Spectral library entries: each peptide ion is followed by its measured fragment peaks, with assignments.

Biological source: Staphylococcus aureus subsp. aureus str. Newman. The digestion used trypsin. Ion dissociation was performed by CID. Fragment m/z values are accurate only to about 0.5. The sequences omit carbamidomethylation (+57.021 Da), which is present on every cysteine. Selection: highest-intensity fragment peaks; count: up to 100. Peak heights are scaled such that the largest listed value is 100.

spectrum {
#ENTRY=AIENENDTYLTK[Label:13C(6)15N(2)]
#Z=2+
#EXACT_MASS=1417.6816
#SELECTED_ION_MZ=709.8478
256.11 14.7 "y2"
263.03 6.4
268.17 11.1
285.14 11.6
286.13 81.9 "a3"
328.13 5.9
347.36 7.0
362.27 7.4
363.28 8.1
369.26 11.7 "y3"
383.30 8.7
425.23 18.2
447.56 5.8
475.33 5.9
494.28 6.6
508.15 5.6
510.36 6.1
514.27 6.4 "y4-18"
526.39 12.8
532.30 18.0 "y4"
537.46 6.0
545.43 7.4
553.34 5.8 "y9(2+)"
557.34 12.6 "b5"
562.45 8.6
563.41 7.0
567.02 8.9
571.42 12.6
584.11 5.6
595.39 16.9
599.67 21.1
600.31 21.3
601.88 11.6
602.97 22.8
608.65 21.1
609.36 13.0
611.52 5.4
614.60 6.3
617.76 36.4 "y10(2+)"
632.47 8.0
633.51 17.4 "y5"
636.86 6.3
638.45 19.3
647.45 6.5
648.53 8.2
652.70 8.4
665.57 14.5
666.50 12.0
670.39 13.4
671.39 5.8
673.43 13.7
674.46 22.8 "y11(2+)"
677.88 16.6
679.00 11.5
681.44 6.1
682.57 13.2
683.55 15.8
686.60 12.5
687.59 13.1
689.71 6.3
691.48 77.0
692.43 100.0
693.41 7.7
694.41 7.5
698.22 11.5
700.54 44.7 "parent-18(2+)"
701.47 12.3
735.24 7.8
748.47 11.6 "y6"
753.32 11.1
769.36 9.3 "b7-17"
785.36 5.6
786.38 5.8 "b7"
790.64 8.6
807.77 8.9
810.53 5.7
811.37 11.3
829.67 10.8
830.52 9.4
836.59 5.6
845.46 6.8 "y7-17"
858.18 5.8
861.42 6.0
862.55 40.6 "y7"
869.87 7.0
874.69 8.3
961.56 9.5
964.70 5.8
991.52 23.5 "y8"
1003.67 5.9
1033.54 8.5 "b9-17"
1050.54 9.8 "b9"
1104.57 6.6
1105.57 59.2 "y9"
1146.64 7.4 "b10-17"
1163.60 9.5 "b10"
1216.62 6.1 "y10-18"
1217.67 13.9
1234.66 33.3 "y10"
1264.73 11.9 "b11"
}
Estimated probability: 0.99

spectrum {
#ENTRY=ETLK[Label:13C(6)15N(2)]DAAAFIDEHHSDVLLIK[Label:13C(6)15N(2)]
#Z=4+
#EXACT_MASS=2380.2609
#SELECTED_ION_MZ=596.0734
217.15 4.9
245.13 3.6
291.23 6.1
319.19 9.0
416.21 6.2
465.15 3.4
476.27 12.2 "y4-18 or y12(3+)"
476.90 10.4
478.51 4.0
502.33 7.4
505.04 5.3
511.33 5.2
515.31 3.6
516.34 9.6
518.57 3.0
519.58 4.2
523.76 5.3
525.44 52.9 "y13(3+)"
526.17 8.3
529.28 4.4
535.57 7.2
541.84 4.1
546.19 9.8
549.19 33.3 "y14(3+)"
550.07 17.6
551.13 3.9
558.35 3.6
559.60 3.8
563.81 5.1
565.23 3.5
568.64 5.8
573.15 3.8
574.16 3.9
576.50 3.4
577.45 4.9
578.55 18.0
579.37 6.7
580.24 5.9
581.30 5.8
582.18 3.8
582.89 5.4
584.16 7.1
586.62 3.7
587.32 65.4
624.31 3.9
630.38 4.2
633.58 3.3
645.44 15.6
646.55 5.3
648.38 13.0
649.30 5.0
657.48 82.1 "y11(2+)"
658.41 5.3
675.51 3.3
680.56 3.2
705.35 9.4
706.99 26.4
711.22 3.5
714.02 95.9 "y12(2+)"
714.97 12.2
718.14 12.8
719.42 16.3 "b7-18"
737.52 6.9 "b7"
738.25 4.9
747.91 3.6
751.19 6.0
758.55 12.8
759.57 4.2
762.28 11.8
763.08 7.4
771.60 100.0
772.74 28.6
773.47 4.6
778.84 3.6
779.68 3.4
787.66 78.2 "y13(2+)"
788.62 8.5
790.52 22.9 "b8-18"
791.51 5.1 "b8-18 iso1"
795.36 3.0
801.21 3.3
808.36 13.6 "b8"
809.39 5.5 "b8 iso1"
821.43 10.5
822.92 22.6 "y14(2+)"
823.72 12.2
828.17 31.0
837.21 6.2
858.75 5.9
872.56 42.4
873.54 14.7
935.61 3.0
937.56 9.3 "b9-18"
938.66 3.4 "b9-18 iso1"
954.99 3.2
955.72 5.5
1020.76 3.7
1021.70 13.7
1029.67 3.4
1030.76 3.4
}
Estimated probability: 0.99

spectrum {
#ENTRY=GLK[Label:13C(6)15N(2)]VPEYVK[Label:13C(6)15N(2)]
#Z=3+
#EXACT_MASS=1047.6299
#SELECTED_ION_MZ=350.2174
120.09 5.1
129.10 1.1
137.10 1.6
143.09 12.2 "a2"
147.09 1.8
171.08 7.7 "b2"
189.58 2.4
191.09 21.5
192.19 2.2
209.21 2.2 "y3(2+)"
219.06 19.8
220.08 1.8
243.24 1.3
252.15 1.9
254.25 2.0 "y2"
302.61 8.7
304.20 1.1
307.51 2.7
313.21 1.6
314.25 1.5
316.68 13.3 "b6(2+)"
322.18 14.2 "y5(2+)"
325.27 1.4
327.47 1.2
331.20 4.5
332.32 3.1
333.30 1.1
335.03 1.6
338.09 1.9
340.97 5.2
343.62 1.8
371.86 1.1
384.32 1.1
387.25 1.3
388.19 1.3
398.28 2.0 "b7(2+)"
405.32 1.9
406.33 8.5 "b4"
416.58 11.8
417.31 21.6 "y3"
430.74 28.4 "y7-18(2+)"
434.50 1.4
439.69 100.0 "y7(2+)"
440.31 3.8
447.54 1.9
462.33 5.4
467.41 15.5
468.32 1.4
472.13 4.2
472.99 2.1
480.31 52.7
481.29 12.5
496.48 1.3
503.42 2.4 "b5"
528.28 1.3
546.42 3.0 "y4"
627.39 4.6
628.33 1.5
632.49 2.8 "b6"
643.40 2.8 "y5"
742.59 1.1
}
Estimated probability: 0.99